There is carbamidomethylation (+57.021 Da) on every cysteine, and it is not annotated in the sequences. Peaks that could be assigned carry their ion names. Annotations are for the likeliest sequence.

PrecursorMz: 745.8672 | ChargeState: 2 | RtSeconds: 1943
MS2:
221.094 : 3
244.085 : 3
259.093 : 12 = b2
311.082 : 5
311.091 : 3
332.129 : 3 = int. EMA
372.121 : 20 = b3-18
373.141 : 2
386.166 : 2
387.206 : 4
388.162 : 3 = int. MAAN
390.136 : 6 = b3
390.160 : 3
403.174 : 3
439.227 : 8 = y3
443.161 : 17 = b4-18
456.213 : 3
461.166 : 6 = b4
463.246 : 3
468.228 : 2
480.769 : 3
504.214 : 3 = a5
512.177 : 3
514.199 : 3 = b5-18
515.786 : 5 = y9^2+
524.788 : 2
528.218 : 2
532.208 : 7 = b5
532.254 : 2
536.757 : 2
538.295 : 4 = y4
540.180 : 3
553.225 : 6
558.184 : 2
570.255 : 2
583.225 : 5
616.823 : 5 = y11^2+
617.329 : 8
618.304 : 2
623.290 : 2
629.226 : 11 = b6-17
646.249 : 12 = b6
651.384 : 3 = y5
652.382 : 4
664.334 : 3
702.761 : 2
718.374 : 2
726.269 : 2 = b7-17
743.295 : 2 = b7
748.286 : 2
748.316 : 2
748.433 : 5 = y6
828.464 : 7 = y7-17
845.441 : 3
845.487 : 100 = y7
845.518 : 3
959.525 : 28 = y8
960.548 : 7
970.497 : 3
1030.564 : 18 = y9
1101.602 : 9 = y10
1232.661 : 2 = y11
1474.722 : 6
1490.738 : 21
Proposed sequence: EEMAANPPLVTYR
P(correct): 0.99
Close rivals: none
Mods: none
Elemental formula: C65H103N17O21S
Error: -2.5 ppm
Intensity explained: 69%
Bond coverage: 9 of 12
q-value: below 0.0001
Source protein: Thiol:disulfide interchange protein tlpA (CCNA_02293, A0A0H3CAB2)
Observed mass: 1489.720 Da
Residues whose order the peaks leave open: T11-R13

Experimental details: The specimen is from Caulobacter vibrioides NA1000. Sample conditions: strain: NA1000; medium: PYE. The proteins had been digested by trypsin. The mass spectrometer was timsTOF Pro.